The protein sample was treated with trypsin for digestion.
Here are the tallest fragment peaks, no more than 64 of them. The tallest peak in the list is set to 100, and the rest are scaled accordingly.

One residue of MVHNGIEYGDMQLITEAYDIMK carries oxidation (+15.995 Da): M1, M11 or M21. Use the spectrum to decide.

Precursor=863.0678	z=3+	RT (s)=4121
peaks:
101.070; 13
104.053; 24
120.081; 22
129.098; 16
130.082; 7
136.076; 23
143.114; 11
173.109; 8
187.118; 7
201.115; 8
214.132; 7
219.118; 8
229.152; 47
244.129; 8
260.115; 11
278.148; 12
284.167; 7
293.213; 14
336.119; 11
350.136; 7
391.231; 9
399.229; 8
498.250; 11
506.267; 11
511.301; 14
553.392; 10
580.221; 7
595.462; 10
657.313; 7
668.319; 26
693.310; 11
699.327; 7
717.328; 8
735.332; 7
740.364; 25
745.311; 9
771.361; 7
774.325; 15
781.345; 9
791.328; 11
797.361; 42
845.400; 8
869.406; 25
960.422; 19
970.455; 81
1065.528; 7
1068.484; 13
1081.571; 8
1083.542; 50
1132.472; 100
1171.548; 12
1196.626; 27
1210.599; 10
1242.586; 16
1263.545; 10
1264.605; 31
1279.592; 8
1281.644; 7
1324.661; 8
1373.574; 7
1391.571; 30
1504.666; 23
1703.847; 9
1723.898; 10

Modification at M1 explains b6 at 668.319, b7 at 797.361 and b10 at 1132.472; modification at M11 does not. y8 at 970.455, y9 at 1083.542 and b10 at 1132.472 can be explained by M1 but not by M21. Result: site M1, M(ox)VHNGIEYGDMQLITEAYDIMK.

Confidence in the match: confident, 99%
Fragment assignments: 101.070 imm Q, 104.053 imm M, 136.076 imm Y, 219.118 a2, 278.148 y2, 336.119 int(YGD), 350.136 int(EYG), 391.231 y3, 506.267 y4, 668.319 b6, 740.364 y6, 797.361 b7, 869.406 y7, 960.422 b8, 970.455 y8, 1065.528 y9-H2O, 1083.542 y9, 1132.472 b10, 1196.626 y10, 1373.574 b12-H2O, 1391.571 b12, 1504.666 b13